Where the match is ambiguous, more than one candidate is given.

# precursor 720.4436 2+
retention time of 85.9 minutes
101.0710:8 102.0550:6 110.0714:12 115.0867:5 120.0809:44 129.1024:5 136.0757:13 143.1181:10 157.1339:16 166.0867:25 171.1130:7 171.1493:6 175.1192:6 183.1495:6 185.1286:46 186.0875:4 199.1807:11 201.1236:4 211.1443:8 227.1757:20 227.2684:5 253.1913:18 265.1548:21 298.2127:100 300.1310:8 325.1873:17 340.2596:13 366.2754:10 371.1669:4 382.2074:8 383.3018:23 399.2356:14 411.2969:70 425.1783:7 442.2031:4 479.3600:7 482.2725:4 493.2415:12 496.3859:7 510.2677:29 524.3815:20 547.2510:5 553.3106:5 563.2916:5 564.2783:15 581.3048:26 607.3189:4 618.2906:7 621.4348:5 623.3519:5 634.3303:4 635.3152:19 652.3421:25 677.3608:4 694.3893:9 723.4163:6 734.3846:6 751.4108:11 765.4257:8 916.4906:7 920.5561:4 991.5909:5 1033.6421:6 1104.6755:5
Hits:
1) IALLLPLNGQAAVF: 90%
Modifications: none
Formula: C69H114N16O17
Precursor mass error: +12.4 ppm
Matched intensity: 67%
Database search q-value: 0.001
Peptide ends: one end was not made by the enzyme
Peaks accounted for: 101.0710 immonium Q; 120.0809 immonium F; 143.1181 int AV-CO; 157.1339 a2; 166.0867 y1; 171.1130 int AV; 183.1495 int LP-CO; 185.1286 b2; 186.0875 int GQ; 199.1807 int LL-CO; 211.1443 int LP; 227.1757 int LL; 265.1548 y2; 298.2127 b3; 300.1310 int NGQ; 325.1873 int PLN; 340.2596 int LLL; 371.1669 int NGQA; 382.2074 int PLNG; 383.3018 a4; 411.2969 b4; 496.3859 a5; 510.2677 int PLNGQ; 524.3815 b5; 581.3048 int PLNGQA; 621.4348 b6; 916.4906 y9; 1033.6421 b10; 1104.6755 b11

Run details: The sample was digested using trypsin. Tandem mass spectra were obtained by HCD.